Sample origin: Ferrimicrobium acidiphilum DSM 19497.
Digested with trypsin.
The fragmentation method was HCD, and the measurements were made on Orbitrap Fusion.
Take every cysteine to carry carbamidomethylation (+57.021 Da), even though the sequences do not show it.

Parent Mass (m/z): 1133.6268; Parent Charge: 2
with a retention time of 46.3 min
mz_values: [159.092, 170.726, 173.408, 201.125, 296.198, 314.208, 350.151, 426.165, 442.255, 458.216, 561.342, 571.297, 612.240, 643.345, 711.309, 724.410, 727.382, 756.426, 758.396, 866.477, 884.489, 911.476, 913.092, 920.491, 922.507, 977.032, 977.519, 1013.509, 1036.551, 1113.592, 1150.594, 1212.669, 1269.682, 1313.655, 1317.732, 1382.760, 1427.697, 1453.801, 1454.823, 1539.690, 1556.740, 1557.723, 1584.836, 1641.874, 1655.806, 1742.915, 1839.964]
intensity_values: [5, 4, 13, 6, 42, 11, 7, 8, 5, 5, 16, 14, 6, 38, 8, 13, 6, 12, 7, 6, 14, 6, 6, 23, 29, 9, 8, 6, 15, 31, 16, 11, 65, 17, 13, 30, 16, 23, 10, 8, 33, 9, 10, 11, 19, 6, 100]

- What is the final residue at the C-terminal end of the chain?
  That is arginine (R).

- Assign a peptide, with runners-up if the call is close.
  * VTILPTGMALGVTQQLPLEER (0.99)

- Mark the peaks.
  - b2+, 201.125
- b3-H2O+, 296.198
- b3+, 314.208
- y5+, 643.345
- y6+, 756.426
- b9-H2O+, 866.477
- b9+, 884.489
- y17-H2O++, 911.476
- y17++, 920.491
- y18++, 977.032
- y9+, 1113.592
- y10+, 1212.669
- y11+, 1269.682
- b14+, 1382.760
- y13+, 1453.801
- y14+, 1584.836
- y15+, 1641.874
- y16+, 1742.915
- y17+, 1839.964

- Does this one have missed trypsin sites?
  No missed cleavages.

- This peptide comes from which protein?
  ATP-dependent zinc metalloprotease FtsH (ftsH1, A0A0D8FZ00), residues 478 to 498.

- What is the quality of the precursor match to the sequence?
  Calc. m/z 1133.6274, error -0.5 ppm.

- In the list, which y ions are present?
  y5, y6, y9, y10, y11, y13, y14, y15, y16, y17 and y18.